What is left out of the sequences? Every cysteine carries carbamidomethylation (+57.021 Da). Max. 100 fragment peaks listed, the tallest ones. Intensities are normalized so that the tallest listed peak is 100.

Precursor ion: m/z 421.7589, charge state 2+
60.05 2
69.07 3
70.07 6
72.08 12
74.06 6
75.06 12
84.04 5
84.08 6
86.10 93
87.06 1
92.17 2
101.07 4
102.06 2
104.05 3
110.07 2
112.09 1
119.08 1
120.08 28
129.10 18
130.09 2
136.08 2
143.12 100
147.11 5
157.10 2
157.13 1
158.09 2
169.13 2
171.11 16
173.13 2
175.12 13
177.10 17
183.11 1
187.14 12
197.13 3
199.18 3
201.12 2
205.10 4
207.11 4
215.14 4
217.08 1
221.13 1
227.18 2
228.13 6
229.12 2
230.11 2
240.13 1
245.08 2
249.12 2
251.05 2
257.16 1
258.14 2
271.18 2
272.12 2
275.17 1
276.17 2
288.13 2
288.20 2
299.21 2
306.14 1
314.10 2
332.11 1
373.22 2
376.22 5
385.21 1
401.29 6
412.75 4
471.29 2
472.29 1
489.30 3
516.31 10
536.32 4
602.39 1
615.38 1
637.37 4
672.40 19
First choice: GIGVDLLR
Estimated confidence: 0.99
Modified residues: none; Formula: C37H67N11O11; Calculated monoisotopic mass: 841.5022 Da; Mass error: +1.3 ppm; Share of listed intensity explained: 63%; Bonds covered: 6 of 7; Protein match: Probable GTP-binding protein EngB (engB, B6EPK9); Residues: 193-200; Order not shown by the fragments: G1-I2
Peak annotations: {"175.12": "y1", "288.20": "y2", "401.29": "y3", "516.31": "y4", "615.38": "y5", "672.40": "y6", "171.11": "b2", "228.13": "b3", "158.09": "y1-NH3", "271.18": "y2-NH3", "143.12": "a2", "412.75": "parent-H2O^2", "129.10": "internal-GV-CO", "157.10": "internal-GV", "199.18": "internal-LL-CO", "201.12": "internal-DL-CO", "227.18": "internal-LL", "229.12": "internal-DL", "272.12": "internal-GVD", "385.21": "internal-IGVD", "72.08": "immonium V", "86.10": "immonium L/I", "112.09": "immonium R-NH3"}

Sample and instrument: The sample was prepared from Aliivibrio salmonicida LFI1238. Protein digestion was performed with trypsin. MS instrument: Q Exactive | fragmentation: HCD.